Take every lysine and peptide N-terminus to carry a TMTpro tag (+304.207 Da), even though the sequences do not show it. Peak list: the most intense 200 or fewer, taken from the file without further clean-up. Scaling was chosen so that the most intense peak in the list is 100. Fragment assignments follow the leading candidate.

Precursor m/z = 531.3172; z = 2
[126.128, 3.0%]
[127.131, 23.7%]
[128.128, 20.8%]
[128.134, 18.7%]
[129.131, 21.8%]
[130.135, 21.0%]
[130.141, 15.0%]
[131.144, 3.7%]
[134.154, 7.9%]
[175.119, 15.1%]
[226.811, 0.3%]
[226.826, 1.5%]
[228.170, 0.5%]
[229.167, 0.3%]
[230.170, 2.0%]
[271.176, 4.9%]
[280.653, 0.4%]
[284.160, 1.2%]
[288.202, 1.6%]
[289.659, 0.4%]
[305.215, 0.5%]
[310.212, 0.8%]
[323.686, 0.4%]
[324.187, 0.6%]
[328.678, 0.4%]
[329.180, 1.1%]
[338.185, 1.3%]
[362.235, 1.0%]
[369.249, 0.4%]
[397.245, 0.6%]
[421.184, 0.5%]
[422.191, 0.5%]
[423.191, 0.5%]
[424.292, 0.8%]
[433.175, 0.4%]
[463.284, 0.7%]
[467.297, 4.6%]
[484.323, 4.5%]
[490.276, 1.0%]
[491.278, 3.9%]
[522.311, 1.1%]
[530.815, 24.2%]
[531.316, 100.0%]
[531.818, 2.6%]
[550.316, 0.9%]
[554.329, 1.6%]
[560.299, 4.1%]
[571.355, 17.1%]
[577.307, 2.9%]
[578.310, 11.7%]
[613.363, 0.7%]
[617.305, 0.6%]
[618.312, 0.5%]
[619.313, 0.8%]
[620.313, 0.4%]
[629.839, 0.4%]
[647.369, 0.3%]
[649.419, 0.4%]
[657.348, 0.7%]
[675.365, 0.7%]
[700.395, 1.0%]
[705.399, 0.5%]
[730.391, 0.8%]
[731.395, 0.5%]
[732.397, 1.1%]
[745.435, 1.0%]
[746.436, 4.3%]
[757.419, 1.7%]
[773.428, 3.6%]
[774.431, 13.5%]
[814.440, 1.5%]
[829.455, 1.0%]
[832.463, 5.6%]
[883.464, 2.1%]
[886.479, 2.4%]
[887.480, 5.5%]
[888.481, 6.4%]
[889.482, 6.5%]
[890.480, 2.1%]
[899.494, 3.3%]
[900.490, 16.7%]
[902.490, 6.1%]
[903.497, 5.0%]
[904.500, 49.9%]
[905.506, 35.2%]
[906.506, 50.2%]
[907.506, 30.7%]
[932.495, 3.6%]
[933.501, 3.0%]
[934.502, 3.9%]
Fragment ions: y1+ at 175.119 | y2+ at 288.202 | y4+ at 484.323 | y5+ at 571.355 | y6+ at 700.395 | b1+ at 362.235 | b2+ at 491.278 | b3+ at 578.310 | b4+ at 675.365 | b5+ at 774.431 | y2-NH3+ at 271.176 | y4-NH3+ at 467.297 | y5-NH3+ at 554.329 | b3-H2O+ at 560.299 | b4-H2O+ at 657.348 | a2+ at 463.284 | a3+ at 550.316 | a4+ at 647.369 | a5+ at 746.436 | p-H2O++ at 522.311 | p++ at 531.316 | int SPV at 284.160 | int PVI at 310.212 | int SPVI at 397.245 | cleaved tag at 305.215 | tag reporter at 126.128 | tag reporter at 127.131 | tag reporter at 128.128 | tag reporter at 128.134 | tag reporter at 129.131 | tag reporter at 130.135 | tag reporter at 130.141 | tag reporter at 131.144 | tag reporter at 134.154 | p++ M+1 at 531.818
Likeliest peptide: GESPVIR (prob. 99%)
PTMs: only the fixed ones; Chemical formula: C40[13C]7H81N11[15N]2O14; Calculated mass: 1060.6201 Da; Intensity explained: 53%; Cleavages seen: 6 of 6; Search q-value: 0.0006; Neutral mass: 1060.620 Da; Order not fixed by the main ion series: none

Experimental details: The peptides come from proteins digested with trypsin. Instrument = Orbitrap Fusion Lumos.